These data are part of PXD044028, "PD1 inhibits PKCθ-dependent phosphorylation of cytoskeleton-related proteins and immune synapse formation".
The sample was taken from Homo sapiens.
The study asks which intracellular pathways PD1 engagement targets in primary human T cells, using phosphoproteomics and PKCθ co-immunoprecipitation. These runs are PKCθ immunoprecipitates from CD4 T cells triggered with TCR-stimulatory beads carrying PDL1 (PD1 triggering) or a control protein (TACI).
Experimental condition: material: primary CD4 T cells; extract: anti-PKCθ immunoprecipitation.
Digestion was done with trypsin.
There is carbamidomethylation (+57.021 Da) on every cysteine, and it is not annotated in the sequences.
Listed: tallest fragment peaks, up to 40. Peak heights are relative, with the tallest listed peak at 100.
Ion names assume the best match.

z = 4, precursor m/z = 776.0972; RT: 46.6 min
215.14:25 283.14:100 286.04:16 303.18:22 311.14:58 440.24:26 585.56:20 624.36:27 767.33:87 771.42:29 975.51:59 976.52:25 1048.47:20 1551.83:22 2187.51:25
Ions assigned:
m/z 283.14: a2
m/z 303.18: y2
m/z 311.14: b2
m/z 440.24: y3
m/z 624.36: y5
m/z 771.42: y6
m/z 975.51: y8
Proposed peptides:
1. YFLEM[+15.9949]SDTKDMNEFETEGFFALHQR, low, 45%
2. YFLEMSDTKDM[+15.9949]NEFETEGFFALHQR, low, 45%
The doubt is over which residue is modified.
Measured neutral mass: 3100.360 Da